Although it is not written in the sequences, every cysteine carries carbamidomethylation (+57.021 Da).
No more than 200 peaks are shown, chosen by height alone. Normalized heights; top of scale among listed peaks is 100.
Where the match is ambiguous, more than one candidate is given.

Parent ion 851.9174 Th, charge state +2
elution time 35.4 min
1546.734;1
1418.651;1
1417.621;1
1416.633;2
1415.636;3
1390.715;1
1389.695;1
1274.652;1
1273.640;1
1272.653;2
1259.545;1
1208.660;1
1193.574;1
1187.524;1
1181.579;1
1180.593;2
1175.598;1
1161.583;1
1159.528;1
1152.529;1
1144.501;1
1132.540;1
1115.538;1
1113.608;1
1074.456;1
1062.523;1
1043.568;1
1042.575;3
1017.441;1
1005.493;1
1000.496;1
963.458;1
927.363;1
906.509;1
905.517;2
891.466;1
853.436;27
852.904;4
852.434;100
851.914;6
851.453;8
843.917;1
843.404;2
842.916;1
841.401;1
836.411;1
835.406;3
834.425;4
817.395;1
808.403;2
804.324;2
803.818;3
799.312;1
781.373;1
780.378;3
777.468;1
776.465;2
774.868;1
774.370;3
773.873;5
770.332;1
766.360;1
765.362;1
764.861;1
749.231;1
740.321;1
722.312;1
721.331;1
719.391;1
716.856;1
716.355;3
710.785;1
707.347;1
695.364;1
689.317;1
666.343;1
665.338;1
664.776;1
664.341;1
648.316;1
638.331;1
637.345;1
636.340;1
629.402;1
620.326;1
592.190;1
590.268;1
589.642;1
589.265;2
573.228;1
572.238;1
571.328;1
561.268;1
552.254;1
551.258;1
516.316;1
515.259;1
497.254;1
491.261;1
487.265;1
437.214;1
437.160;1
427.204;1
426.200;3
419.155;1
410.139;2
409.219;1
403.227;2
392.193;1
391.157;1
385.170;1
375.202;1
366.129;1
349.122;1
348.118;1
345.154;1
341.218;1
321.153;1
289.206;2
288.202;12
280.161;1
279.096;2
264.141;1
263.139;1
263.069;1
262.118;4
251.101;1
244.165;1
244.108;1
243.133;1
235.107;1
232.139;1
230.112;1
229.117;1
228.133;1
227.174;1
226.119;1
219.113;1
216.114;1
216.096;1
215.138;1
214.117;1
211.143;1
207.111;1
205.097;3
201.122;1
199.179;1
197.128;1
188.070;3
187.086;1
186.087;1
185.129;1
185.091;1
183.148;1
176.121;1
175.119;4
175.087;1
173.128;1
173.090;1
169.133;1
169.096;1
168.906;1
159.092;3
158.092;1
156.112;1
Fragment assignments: y2 at 288.202, precursor++ at 851.914, y13++ at 773.873, y1 at 175.119, y13++ M+1 at 774.370, y8 at 1042.575, b13 at 1415.636, y12++ at 716.355, y7 at 905.517, y6 at 776.465, b13 M+1 at 1416.633, precursor-NH3++ at 843.404, y3 at 403.227, y2 M+1 at 289.206, b9 at 927.363, y12++ M+1 at 716.856, y4 at 516.316, y13 at 1546.734, y10 at 1273.640, y13++ M+2 at 774.868, y9 at 1113.608, y5 at 629.402, y6 M+1 at 777.468, y13-NH3++ at 765.362, b11 at 1187.524, y10 M+1 at 1274.652, b14++ at 764.861, precursor-H2O++ at 842.916, y1-NH3 at 158.092, a11 at 1159.528, b8-NH3++ at 391.157, y12-H2O++ at 707.347, y1 M+1 at 176.121
Proposed peptide: GVN[Deamidated]GTCAHEFIIDLR, probability 99%
Error: +3.4 ppm | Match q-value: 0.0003 | Neutral mass: 1701.820 Da | Order not shown by the fragments: G1-V2, G4-T5

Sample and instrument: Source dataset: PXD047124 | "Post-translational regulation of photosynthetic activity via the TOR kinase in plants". The sample was taken from Nicotiana benthamiana. Recorded for this sample: material: leaf; treatment: biotin labelling; time: 2 h; extract: streptavidin enrichment of biotinylated proteins. The proteins underwent trypsin digestion. Instrument and fragmentation method: Q Exactive, HCD.